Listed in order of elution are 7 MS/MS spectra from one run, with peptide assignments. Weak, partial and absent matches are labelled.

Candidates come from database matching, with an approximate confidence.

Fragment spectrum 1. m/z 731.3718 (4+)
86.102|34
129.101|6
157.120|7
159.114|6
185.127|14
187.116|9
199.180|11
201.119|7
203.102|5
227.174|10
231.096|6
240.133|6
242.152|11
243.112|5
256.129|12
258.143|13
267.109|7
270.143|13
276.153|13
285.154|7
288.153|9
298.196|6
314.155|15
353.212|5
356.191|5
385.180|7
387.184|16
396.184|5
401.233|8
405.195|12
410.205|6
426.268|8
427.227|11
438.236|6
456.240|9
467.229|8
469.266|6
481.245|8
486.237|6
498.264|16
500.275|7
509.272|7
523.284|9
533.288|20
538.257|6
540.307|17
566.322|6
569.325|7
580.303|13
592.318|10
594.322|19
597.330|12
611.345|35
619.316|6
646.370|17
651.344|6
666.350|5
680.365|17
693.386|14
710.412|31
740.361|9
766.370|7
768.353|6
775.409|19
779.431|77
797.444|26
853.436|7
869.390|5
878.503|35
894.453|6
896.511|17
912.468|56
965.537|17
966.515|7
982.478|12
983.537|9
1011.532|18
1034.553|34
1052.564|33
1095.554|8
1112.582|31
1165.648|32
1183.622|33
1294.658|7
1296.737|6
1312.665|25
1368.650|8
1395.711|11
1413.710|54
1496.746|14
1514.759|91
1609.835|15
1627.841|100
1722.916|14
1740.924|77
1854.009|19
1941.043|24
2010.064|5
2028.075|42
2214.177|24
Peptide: AIGNAEIGNAEVIDVAKASKEQFNGFTK selected as M+1
P(correct): 55%
Alternatives: none close
Matched peaks: y1-H2O 129.101, b2 185.127, b3 242.152, b4 356.191, b5-NH3 410.205, b5 427.227, b6-H2O 538.257, b20^3+ 651.344, b19^2+ 912.468, y22^2+ 1183.622

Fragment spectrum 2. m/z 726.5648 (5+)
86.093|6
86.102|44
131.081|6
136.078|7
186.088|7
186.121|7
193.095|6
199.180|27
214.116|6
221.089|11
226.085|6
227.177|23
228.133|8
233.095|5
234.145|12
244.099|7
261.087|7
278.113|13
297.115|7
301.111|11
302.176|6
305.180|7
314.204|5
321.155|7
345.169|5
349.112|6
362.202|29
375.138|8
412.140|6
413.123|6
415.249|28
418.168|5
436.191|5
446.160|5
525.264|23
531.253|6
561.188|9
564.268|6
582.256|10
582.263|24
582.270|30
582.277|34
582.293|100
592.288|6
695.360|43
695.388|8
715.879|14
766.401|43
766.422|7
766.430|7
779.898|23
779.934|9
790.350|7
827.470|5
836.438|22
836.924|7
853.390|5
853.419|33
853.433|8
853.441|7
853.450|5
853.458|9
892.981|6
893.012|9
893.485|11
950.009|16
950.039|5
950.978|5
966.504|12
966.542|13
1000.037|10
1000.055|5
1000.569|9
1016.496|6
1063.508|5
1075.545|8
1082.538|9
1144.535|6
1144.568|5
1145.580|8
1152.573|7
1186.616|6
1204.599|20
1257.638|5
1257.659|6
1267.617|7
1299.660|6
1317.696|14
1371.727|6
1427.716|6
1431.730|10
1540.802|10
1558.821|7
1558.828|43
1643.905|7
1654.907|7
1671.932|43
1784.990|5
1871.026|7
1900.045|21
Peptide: no reliable match

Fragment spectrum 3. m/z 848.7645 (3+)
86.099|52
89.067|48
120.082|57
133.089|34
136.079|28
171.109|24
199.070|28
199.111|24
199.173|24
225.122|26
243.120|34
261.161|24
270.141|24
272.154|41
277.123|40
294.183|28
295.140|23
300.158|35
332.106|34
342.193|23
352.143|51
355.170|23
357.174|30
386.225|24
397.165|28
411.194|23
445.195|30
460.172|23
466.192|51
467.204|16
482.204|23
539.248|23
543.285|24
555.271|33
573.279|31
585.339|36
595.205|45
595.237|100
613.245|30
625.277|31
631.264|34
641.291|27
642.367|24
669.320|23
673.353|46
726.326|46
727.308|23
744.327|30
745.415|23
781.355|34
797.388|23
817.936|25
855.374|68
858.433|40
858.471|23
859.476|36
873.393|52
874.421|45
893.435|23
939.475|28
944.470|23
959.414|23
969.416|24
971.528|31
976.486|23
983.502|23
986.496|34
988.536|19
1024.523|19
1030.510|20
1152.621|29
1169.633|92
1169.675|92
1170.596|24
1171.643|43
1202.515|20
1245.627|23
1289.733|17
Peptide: (+57.02)-EIDSEIELFEIPTINENQIIK
P(correct): 35%
Alternatives: none close
Matched peaks: L/I immonium 86.099, F immonium 120.082, b2 300.158, b3-H2O 397.165, IDSE internal 445.195, y10^2+ 585.339, b5-H2O 613.245, b5 631.264, b6-H2O 726.326, b6 744.327, b7-H2O 855.374, y7 858.471, b7 873.393, y10-NH3 1152.621, y10 1169.633

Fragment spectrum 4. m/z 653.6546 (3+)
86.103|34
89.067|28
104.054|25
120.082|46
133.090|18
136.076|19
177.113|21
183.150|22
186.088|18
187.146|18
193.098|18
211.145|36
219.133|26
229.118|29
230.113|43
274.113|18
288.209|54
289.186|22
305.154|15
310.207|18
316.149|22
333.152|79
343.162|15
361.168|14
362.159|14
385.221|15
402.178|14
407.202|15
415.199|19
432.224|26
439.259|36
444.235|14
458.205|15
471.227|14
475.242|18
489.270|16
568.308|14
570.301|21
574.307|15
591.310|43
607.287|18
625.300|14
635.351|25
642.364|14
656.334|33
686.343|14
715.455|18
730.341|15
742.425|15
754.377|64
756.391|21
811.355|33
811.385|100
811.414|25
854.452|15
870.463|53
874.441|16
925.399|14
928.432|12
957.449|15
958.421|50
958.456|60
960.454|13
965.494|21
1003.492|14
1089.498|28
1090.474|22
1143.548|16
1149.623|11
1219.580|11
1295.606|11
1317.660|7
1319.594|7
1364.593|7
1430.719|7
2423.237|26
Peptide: NAFVPLVEMFGYSTDLR
P(correct): 99%
Alternatives: none close
Formula: C90H135N21O26S
Calculated monoisotopic mass: 1957.9608 Da
Error: -9.6 ppm
Explained intensity: 38%
Matched peaks: M immonium 104.054, F immonium 120.082, Y immonium 136.076, b2 186.088, y2 288.209, b3 333.152, y3-H2O 385.221, b4-NH3 415.199, b4 432.224, y8-NH3^2+ 471.227, y5 591.310, b6 642.364, y6 754.377, y7 811.385, b8 870.463, y8 958.456, y9 1089.498, y12 1430.719

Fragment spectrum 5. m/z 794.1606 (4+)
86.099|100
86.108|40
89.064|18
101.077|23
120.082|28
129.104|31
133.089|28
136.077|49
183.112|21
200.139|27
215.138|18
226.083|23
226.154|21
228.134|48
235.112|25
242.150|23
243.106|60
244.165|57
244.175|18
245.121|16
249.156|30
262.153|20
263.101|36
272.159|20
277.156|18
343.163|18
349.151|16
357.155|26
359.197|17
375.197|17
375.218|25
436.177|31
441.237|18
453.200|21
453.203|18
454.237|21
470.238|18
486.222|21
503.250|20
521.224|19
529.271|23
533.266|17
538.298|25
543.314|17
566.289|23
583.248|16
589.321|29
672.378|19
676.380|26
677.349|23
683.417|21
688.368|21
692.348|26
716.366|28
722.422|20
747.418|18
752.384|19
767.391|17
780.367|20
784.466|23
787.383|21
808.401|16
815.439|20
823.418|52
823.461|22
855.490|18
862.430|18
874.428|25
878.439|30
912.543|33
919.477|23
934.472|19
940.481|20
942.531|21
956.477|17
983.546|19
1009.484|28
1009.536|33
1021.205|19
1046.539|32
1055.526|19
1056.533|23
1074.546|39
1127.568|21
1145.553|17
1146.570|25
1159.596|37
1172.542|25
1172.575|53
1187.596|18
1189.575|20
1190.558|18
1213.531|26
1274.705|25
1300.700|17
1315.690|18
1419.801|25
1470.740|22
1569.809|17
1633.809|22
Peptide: INQNLFLQGLRDKYNALYGQ(+0.98)FSTLMPK
P(correct): 55%
Alternatives: none close
Matched peaks: L/I immonium 86.099, F immonium 120.082, y1-H2O 129.104, Y immonium 136.077, a2 200.139, b2 228.134, y2 244.165, YNA internal 349.151, NQN internal 357.155, b4-NH3 453.203, b4 470.238, b5-NH3 566.289, y6 676.380, y14-H2O^2+ 808.401, y21^3+ 815.439, b22^3+ 862.430, y8-H2O 934.472, y9 1009.484, b18-NH3^2+ 1074.546, y10 1172.575, y13 1470.740, y14 1633.809

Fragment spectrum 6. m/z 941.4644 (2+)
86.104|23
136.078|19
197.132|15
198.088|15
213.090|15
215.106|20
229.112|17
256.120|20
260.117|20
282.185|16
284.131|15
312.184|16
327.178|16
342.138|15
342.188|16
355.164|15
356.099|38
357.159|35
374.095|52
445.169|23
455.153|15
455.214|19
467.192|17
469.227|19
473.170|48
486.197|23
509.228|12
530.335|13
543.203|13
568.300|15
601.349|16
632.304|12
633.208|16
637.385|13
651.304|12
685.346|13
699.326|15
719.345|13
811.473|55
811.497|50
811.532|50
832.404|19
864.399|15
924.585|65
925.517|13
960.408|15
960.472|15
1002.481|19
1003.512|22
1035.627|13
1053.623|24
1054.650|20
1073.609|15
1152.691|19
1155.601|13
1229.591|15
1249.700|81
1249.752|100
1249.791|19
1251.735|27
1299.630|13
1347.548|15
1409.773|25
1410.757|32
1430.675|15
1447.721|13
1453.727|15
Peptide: C(+39.99)TEVC(+57.02)PVEIPLAELIR
P(correct): 70%
Alternatives: none close
Matched peaks: VC(+57.02)P internal 357.159, b3 374.095, b4-H2O 455.153, b4 473.170, EVC(+57.02)P internal 486.197, y4 530.335, b5 633.208, PLAELI internal 637.385, y7 811.497, y8 924.585, y9-H2O 1035.627, y9 1053.623, y10 1152.691, y11 1249.752, y12 1409.773

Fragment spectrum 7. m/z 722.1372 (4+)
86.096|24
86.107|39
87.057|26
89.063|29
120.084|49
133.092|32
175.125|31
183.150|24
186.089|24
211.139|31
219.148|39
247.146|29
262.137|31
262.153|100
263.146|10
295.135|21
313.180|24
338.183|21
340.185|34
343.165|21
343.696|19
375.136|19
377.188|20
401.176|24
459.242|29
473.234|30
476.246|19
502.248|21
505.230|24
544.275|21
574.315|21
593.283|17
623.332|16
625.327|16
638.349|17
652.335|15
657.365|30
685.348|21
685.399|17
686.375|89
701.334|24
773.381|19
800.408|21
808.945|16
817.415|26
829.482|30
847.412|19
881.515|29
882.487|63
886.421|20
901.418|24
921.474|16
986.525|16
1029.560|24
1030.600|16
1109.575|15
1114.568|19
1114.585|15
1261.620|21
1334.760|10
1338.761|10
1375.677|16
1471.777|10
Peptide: GSIGSMGKPIEGFLVAAIQFPVPIVN(+0.98)SR
P(correct): 90%
Alternatives: none close
Formula: C132H213N33O37S
Calculated monoisotopic mass: 2884.5521 Da
Error: -11.2 ppm
Explained intensity: 29%
Matched peaks: L/I immonium 86.096, y2 262.153, PIE internal 340.185, y6^2+ 343.696, y4 476.246, PIEGF internal 544.275, y6 686.375, b8-NH3 701.334, y8 882.487, y9 1029.560, b12 1114.568, b13 1261.620

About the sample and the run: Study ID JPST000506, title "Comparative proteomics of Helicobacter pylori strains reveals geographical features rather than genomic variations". Conditions of this sample: organism: Helicobacter pylori. Digest: trypsin.